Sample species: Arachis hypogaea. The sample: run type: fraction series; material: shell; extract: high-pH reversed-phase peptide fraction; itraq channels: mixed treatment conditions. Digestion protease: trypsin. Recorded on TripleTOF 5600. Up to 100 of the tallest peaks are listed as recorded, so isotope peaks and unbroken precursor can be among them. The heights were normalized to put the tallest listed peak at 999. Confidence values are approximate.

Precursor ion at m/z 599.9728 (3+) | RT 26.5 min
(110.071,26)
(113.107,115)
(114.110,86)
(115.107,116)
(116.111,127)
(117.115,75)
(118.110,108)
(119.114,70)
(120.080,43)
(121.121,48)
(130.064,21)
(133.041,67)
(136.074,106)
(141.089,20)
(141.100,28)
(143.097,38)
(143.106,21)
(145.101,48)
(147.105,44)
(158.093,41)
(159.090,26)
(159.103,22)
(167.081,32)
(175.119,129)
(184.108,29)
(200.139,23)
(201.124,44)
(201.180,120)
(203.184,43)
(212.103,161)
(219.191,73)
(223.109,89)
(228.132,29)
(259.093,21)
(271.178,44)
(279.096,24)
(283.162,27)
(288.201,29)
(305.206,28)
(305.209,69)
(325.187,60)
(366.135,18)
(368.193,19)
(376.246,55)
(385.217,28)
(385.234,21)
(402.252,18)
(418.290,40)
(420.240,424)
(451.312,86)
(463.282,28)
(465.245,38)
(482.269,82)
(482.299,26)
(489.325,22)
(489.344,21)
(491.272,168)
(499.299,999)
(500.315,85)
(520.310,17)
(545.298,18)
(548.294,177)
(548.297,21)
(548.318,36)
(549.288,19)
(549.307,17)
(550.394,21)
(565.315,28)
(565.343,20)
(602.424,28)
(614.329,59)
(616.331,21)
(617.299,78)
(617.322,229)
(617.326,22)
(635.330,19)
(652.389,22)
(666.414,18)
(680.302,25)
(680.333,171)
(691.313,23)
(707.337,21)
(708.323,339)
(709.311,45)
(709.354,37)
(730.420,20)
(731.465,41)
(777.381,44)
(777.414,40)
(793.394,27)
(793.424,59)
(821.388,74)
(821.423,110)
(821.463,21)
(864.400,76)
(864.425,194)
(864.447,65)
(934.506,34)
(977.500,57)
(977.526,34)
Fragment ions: 175.119 (y1 +R), 288.201 (y2 +L), 402.252 (y3 +N), 499.299 (y4 +P), 614.329 (y5 +D), 777.381 (y6 +Y), 864.425 (y7 +S), 977.500 (y8 +L), 420.240 (b1 +[iTRAQ8plex]-D), 491.272 (b2 +A), 548.297 (b3 +G), 708.323 (b4 +C[Carbamidomethyl]), 821.423 (b5 +L), 934.506 (b6 +L), 158.093 (y1-NH3), 271.178 (y2-NH3), 385.217 (y3-NH3), 482.269 (y4-NH3), 617.299 (y10-NH3^2), 463.282 (a2), 520.310 (a3), 680.333 (a4), 184.108 (int PN-CO), 200.139 (int NL-CO), 201.124 (int LS), 212.103 (int PN), 228.132 (int NL), 279.096 (int YD), 325.187 (int PNL), 136.074 (immonium Y), 113.107 (reporter), 114.110 (reporter), 115.107 (reporter), 116.111 (reporter), 117.115 (reporter), 118.110 (reporter), 119.114 (reporter), 121.121 (reporter)
Best candidate: [iTRAQ8plex]-DAGC[Carbamidomethyl]LLSYDPNLR
Confidence: near certain
Modified residues: an iTRAQ 8-plex tag on the N-terminus and carbamidomethylation on C4
Theoretical neutral mass: 1796.9034 Da
Intensity explained: 62%
Cleavages seen: 12 of 12
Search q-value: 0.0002
Observed mass: 1796.897 Da
Residues whose order the peaks leave open: none